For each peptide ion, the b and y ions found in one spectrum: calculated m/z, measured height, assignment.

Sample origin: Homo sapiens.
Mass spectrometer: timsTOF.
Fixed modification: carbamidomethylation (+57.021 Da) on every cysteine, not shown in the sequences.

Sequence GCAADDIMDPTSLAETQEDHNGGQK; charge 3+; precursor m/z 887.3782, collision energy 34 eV
-----
218.059,0.320 b2
289.096,0.473 b3
360.134,0.491 b4
475.161,0.858 b5
503.257,0.852 y5
590.188,0.414 b6
621.771,0.775 y11++
703.272,0.438 b7
834.312,0.544 b8
856.398,0.728 y16++
884.386,1.000 y8
913.911,0.615 y17++
949.339,0.290 b9
979.431,0.763 y18++
1012.444,0.195 y9
1035.974,0.296 y19++
1093.487,0.367 y20++
1151.000,0.586 y21++
1186.519,0.456 y22++
1222.037,0.687 y23++
1313.572,0.308 y12
1513.688,0.320 y14
-----

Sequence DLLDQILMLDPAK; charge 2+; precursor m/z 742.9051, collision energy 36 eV
-----
315.203,0.755 y3
430.230,0.979 y4
543.314,1.000 y5
674.354,0.681 y6
787.438,0.713 y7
811.456,0.532 b7
1055.581,0.702 b9
1143.608,0.734 y10
-----

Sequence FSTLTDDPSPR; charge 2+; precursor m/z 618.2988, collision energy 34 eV
-----
235.108,0.259 b2
272.172,0.340 y2
336.155,0.259 b3
359.204,0.301 y3
449.239,0.110 b4
456.257,1.000 y4
550.287,0.284 b5
571.283,0.292 y5
665.314,0.211 b6
686.310,0.360 y6
780.341,0.138 b7
787.358,0.899 y7
900.442,0.287 y8
1001.490,0.230 y9
1088.522,0.146 y10
-----

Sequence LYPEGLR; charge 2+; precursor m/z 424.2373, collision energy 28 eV
-----
288.203,0.079 y2
345.224,0.469 y3
374.207,0.133 b3
474.267,1.000 y4
503.250,0.136 b4
571.320,0.136 y5
-----

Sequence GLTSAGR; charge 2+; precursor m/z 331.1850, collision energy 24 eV
-----
272.160,0.198 b3
303.178,0.453 y3
390.210,0.163 y4
487.251,0.326 b6
491.257,1.000 y5
-----

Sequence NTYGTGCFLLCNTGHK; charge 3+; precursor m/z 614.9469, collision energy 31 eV
-----
216.098,0.314 b2
284.172,0.249 y2
341.193,0.271 y3
358.661,0.271 y6++
379.161,0.314 b3
415.203,0.252 y7++
442.241,0.206 y4
537.230,0.141 b5
545.279,0.425 y9++
556.284,0.225 y5
594.252,0.215 b6
625.294,0.329 y10++
653.805,0.489 y11++
704.329,0.261 y12++
716.314,0.560 y6
732.840,0.206 y13++
754.282,0.080 b7
814.371,1.000 y14++
829.398,0.822 y7
848.864,0.394 b15++
901.351,0.265 b8
942.483,0.252 y8
1014.435,0.160 b9
1089.551,0.148 y9
1249.582,0.295 y10
1287.550,0.123 b11
1306.603,0.068 y11
1407.651,0.102 y12
-----

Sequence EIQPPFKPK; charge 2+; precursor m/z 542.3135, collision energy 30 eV
-----
243.134,0.135 b2
371.193,0.101 b3
372.261,0.187 y3
468.245,0.156 b4
519.329,0.077 y4
616.382,0.250 y5
713.434,1.000 y6
840.461,0.138 b7
841.493,0.087 y7
954.577,0.121 y8
-----

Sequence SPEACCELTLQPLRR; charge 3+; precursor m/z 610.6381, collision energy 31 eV
-----
314.135,0.542 b3
335.211,0.519 y5++
385.172,0.273 b4
498.819,0.269 y8++
643.356,0.241 y10++
669.415,0.199 y5
723.371,0.727 y11++
758.890,0.454 y12++
823.411,1.000 y13++
-----

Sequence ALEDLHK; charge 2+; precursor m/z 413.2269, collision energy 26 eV
-----
397.256,0.186 y3
512.283,0.220 y4
641.325,1.000 y5
679.341,0.250 b6
754.409,0.125 y6
-----

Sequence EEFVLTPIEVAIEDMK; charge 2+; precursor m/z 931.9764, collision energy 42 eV
-----
259.092,0.699 b2
406.161,0.947 b3
505.229,0.982 b4
522.223,0.974 y4
618.313,0.672 b5
635.307,0.620 y5
706.344,0.487 y6
719.361,0.690 b6
805.412,0.637 y7
816.414,0.310 b7
929.498,0.460 b8
1047.539,0.734 y9
1144.592,0.903 y10
1157.609,1.000 b10
1245.640,0.708 y11
1341.730,0.292 b12
1358.724,0.460 y12
1457.792,0.407 y13
-----

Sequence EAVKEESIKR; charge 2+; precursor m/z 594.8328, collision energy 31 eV
-----
300.155,0.636 b3
503.330,0.477 y4
632.373,0.682 y5
686.336,0.580 b6
761.415,0.875 y6
773.368,0.943 b7
889.510,0.830 y7
988.579,1.000 y8
-----

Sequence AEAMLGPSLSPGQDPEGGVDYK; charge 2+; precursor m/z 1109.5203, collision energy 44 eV
-----
516.249,1.000 b5
573.270,0.573 b6
957.471,0.262 b10
979.437,0.874 y9
1111.545,0.922 b12
1261.570,0.524 y12
1354.631,0.301 b14
1580.726,0.553 b16
-----

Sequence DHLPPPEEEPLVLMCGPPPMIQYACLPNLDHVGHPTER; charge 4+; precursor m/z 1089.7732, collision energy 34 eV
-----
253.093,0.776 b2
366.177,0.845 b3
571.262,0.592 b10++
627.804,0.575 b11++
677.338,0.638 b12++
733.880,0.615 b13++
795.411,0.942 y7
799.400,0.828 b14++
879.415,0.741 b15++
907.926,1.000 b16++
939.949,0.396 y16++
1003.979,0.322 y17++
1174.567,0.799 y20++
1223.094,0.241 y21++
1254.600,0.310 b11
1271.620,0.638 y22++
1300.131,0.362 y23++
1353.668,0.213 b12
1356.647,0.213 b24++
1380.146,0.437 y24++
1445.666,0.218 y25++
1466.753,0.379 b13
1502.208,0.299 y26++
-----

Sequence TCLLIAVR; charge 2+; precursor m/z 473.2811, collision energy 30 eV
-----
262.086,0.138 b2
345.224,0.092 y3
375.170,0.075 b3
458.309,0.479 y4
488.254,0.169 b4
571.393,0.834 y5
601.338,0.094 b5
684.477,1.000 y6
844.507,0.070 y7
-----